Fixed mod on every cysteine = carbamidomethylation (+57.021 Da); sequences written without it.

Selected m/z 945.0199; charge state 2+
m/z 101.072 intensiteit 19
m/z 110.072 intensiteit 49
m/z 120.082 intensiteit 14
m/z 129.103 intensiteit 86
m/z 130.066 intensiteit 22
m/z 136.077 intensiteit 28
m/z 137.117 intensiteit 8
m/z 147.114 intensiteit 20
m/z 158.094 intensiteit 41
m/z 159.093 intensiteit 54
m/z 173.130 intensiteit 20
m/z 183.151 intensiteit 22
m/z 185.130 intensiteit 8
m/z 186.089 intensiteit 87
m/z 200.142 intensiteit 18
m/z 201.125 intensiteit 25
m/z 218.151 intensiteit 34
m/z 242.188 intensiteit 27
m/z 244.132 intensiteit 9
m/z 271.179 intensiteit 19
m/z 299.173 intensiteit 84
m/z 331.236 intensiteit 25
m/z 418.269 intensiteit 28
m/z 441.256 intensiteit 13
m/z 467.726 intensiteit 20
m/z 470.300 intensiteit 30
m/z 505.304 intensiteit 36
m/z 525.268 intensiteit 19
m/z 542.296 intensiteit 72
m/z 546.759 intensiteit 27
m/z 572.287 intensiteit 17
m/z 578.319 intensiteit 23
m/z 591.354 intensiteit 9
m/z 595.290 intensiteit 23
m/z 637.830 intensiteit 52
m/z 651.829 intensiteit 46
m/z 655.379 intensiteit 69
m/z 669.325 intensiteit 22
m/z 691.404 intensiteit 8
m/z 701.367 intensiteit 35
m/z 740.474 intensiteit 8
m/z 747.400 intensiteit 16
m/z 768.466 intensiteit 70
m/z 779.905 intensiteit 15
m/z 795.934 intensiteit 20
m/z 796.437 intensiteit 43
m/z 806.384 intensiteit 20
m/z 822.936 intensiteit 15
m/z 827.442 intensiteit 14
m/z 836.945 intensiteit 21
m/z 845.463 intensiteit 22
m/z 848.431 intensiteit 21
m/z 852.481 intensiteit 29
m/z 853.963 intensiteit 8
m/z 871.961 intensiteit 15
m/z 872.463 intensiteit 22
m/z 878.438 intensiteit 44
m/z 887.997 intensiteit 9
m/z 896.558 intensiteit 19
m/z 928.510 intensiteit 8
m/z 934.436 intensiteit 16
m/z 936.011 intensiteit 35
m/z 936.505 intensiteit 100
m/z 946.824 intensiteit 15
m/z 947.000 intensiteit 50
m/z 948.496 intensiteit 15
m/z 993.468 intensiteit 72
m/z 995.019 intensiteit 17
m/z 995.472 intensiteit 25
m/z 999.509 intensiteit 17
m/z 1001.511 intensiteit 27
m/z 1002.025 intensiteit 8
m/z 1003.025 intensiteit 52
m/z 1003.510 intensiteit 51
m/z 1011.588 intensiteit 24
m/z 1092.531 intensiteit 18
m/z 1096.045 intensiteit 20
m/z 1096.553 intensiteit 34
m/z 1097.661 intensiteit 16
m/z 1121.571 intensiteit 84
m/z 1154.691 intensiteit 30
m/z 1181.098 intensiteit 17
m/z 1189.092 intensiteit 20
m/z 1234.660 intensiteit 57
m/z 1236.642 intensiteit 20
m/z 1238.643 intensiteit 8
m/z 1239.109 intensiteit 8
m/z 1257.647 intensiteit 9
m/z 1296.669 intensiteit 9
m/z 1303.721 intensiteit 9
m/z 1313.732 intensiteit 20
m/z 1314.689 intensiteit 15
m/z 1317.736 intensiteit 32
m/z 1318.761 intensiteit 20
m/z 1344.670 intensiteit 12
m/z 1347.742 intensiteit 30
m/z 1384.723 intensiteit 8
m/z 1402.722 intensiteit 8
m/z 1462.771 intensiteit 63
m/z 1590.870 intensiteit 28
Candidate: NALKDLLKDMNQSSLAK [0.99]
PTMs: none
Molecular formula: C80H141N23O27S
Theoretical neutral mass: 1888.0088 Da
Explained intensity: 55%
Protein: DNA-binding protein SATB1 (SATB1, Q01826)
Protein positions: 191-207
Organism: Homo sapiens
Stretches of unproven order: N11-Q12
Matched peaks:
147.11 → y1
218.15 → y2
331.24 → y3
418.27 → y4
505.30 → y5
747.40 → y7
878.44 → y8
993.47 → y9
1121.57 → y10
1234.66 → y11
1347.74 → y12
1462.77 → y13
1590.87 → y14
795.93 → y14^2
852.48 → y15^2
888.00 → y16^2
186.09 → b2
299.17 → b3
542.30 → b5
655.38 → b6
768.47 → b7
896.56 → b8
1011.59 → b9
1384.72 → b12
779.91 → b14^2
871.96 → b16^2
129.10 → y1-H2O
200.14 → y2-H2O
201.13 → y2-NH3
525.27 → b5-NH3
1238.64 → b11-H2O
827.44 → b15-H2O^2
158.09 → a2
271.18 → a3
740.47 → a7
936.01 → precursor-H2O^2
936.51 → precursor-NH3^2
185.13 → int(AL)
242.19 → int(LK)
244.13 → int(KD)
470.30 → int(LKDL)
101.07 → imm Q
872.46 → b16^2+i

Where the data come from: In terms of species, the sample is from Homo sapiens. Triplex SILAC-labelled cells treated with DMSO or lenalidomide; lysates digested, either anti-K-ε-GG (diGly) peptide enrichment or whole proteome; basic reversed-phase fractionation; LC-MS/MS on Q Exactive. Recorded for this sample: extract: whole proteome; method: triplex SILAC (light/medium/heavy), basic reversed-phase fractionation, Q Exactive; silac mix: light DMSO, medium lenalidomide 1 uM, heavy lenalidomide 10 uM; fraction: 22. Enzyme: trypsin. Fragmentation technique: HCD.